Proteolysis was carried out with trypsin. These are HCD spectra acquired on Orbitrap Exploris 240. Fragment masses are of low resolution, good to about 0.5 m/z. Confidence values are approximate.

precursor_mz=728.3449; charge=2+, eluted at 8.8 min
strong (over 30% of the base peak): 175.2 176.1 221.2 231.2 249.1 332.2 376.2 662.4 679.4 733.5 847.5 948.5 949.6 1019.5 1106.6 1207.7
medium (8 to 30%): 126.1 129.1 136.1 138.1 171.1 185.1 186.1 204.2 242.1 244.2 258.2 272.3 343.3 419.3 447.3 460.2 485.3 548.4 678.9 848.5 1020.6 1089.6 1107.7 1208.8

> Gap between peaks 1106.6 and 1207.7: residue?
Spacing 101.1 -> threonine (T), residue mass 101.0.

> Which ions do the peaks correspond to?
175.2 is y(1) +R, 376.2 is y(3) +SN, 447.3 is y(4) +A, 548.4 is y(5) +T, 662.4 is y(6) +N, 733.5 is y(7) +A, 847.5 is y(8) +N, 948.5 is y(9) +T, 1019.5 is y(10) +A, 1106.6 is y(11) +S, 1207.7 is y(12) +T, 249.1 is b(2) +FT, 272.3 is y(2)-NH3, 1089.6 is y(11)-NH3, 231.2 is b(2)-H2O, 332.2 is b(3)-H2O, 419.3 is b(4)-H2O, 221.2 is a(2), 848.5 is y(8) 13C, 949.6 is y(9) 13C, 1020.6 is y(10) 13C, 1107.7 is y(11) 13C, 1208.8 is y(12) 13C

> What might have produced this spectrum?
#1 FTTSATNANTASNR - 0.99

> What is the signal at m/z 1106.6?
Peak at m/z 1106.6, assigned y(11): the last 11 residues (SATNANTASNR), charge 1+.